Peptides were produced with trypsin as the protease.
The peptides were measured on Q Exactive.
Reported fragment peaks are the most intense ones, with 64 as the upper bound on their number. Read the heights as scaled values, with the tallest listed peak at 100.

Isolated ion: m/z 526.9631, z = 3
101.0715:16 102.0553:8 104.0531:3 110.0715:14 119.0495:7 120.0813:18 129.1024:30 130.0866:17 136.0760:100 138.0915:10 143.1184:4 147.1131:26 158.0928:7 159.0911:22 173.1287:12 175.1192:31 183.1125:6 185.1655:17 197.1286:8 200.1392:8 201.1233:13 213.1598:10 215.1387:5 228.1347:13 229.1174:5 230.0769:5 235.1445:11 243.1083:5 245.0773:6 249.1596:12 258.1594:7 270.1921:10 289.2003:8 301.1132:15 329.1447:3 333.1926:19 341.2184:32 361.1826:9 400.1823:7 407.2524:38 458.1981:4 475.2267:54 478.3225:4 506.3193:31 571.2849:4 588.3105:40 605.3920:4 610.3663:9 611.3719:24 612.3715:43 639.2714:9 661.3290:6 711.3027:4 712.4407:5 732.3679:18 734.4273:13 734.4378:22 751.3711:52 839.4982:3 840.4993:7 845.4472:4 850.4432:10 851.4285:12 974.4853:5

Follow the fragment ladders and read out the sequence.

With m/z 526.9631 and charge 3+, the precursor has a neutral mass of 1577.867 Da.

Reading the y ions from the C-terminus, with water plus a proton (19.018) as the start:
y1 147.1131: +128.0953 = K
y2 333.1926: +186.0795 = W
y? 661.3290: +328.1364 = an open gap
y? 732.3679: +71.0389 = A
y? 845.4472: +113.0793 = L/I
y? 974.4853: +129.0381 = E
How far from the last y ion to MH+? 604.39 = an open gap

The b series is read from the N-terminus and starts from a proton (1.007):
b2 270.1921: +269.1848 = a gap that may be L/I + R (this step gives no order)
b3 407.2524: +137.0603 = H
b4 506.3193: +99.0669 = V
b5 605.3920: +99.0727 = V
b6 734.4273: +129.0353 = E

Reading, N- to C-terminus: [269.1848 Da]HVVELA[328.1364 Da]WK (unresolved stretches are given as masses). Any L could be I.

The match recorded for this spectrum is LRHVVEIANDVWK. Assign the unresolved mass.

The gap of 269.1848 is LR, calculated 269.185.
The gap of 328.1364 is NDV, calculated 328.138.
Peptide mass: 1577.868 Da (calculated).

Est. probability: 0.99
Fragment annotation:
- y1, 147.1131
- y2, 333.1926
- y5, 661.3290
- y6, 732.3679
- y7, 845.4472
- y8, 974.4853
- b2, 270.1921
- b3, 407.2524
- b4, 506.3193
- b5, 605.3920
- b6, 734.4273
- y1-H2O, 129.1024
- y1-NH3, 130.0866
- a4, 478.3225
- internal AND, 301.1132
- internal NDV, 329.1447
- internal ANDV, 400.1823
- immonium E, 102.0553
- immonium H, 110.0715
- immonium W, 159.0911